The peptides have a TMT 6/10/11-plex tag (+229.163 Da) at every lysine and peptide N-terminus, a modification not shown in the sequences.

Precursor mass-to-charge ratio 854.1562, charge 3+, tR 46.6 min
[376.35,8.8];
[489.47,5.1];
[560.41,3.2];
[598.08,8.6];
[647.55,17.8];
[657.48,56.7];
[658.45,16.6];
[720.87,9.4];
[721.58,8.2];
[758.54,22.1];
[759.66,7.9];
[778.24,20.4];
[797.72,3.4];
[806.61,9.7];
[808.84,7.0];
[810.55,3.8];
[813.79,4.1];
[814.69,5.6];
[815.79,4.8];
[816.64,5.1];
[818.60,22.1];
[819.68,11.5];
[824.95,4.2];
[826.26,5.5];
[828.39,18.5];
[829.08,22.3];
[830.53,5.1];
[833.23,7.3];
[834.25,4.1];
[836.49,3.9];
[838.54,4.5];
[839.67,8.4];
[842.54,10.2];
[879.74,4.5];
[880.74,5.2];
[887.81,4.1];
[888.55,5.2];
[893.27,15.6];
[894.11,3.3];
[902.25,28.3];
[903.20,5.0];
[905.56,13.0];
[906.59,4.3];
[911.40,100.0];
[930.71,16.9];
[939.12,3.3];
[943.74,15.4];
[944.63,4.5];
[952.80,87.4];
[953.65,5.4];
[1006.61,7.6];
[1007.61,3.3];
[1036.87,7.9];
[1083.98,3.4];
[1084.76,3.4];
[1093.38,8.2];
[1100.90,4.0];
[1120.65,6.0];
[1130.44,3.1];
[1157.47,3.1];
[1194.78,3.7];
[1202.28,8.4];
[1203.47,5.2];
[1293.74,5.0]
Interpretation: SGRPTFFTAVFNTFTPAIK - 0.99
PTMs: only the fixed ones
Calculated monoisotopic mass: 2559.4255 Da
Explained intensity: 53%
Protein: Rho guanine nucleotide exchange factor 10 (ARHGEF10, O15013)
Protein positions: 822-840
Peak assignments: 376.35 = y1, 489.47 = y2, 560.41 = y3, 598.08 = b9++, 647.55 = b10++, 657.48 = y4, 658.45 = y4 isotope, 720.87 = b11++, 758.54 = y5, 759.66 = y5 isotope, 778.24 = b12++, 828.39 = b13++, 888.55 = y6-NH3, 893.27 = b14-H2O++, 902.25 = b14++, 905.56 = y6, 906.59 = y6 isotope, 943.74 = b15-H2O++, 952.80 = b15++, 1006.61 = y7, 1007.61 = y7 isotope, 1093.38 = b18++, 1120.65 = y8, 1194.78 = b9, 1293.74 = b10

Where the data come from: The biological material was derived from Homo sapiens. The proteins underwent trypsin digestion. Measured on Orbitrap Fusion Lumos (CID). Fragment masses are of low resolution, good to about 0.5 m/z.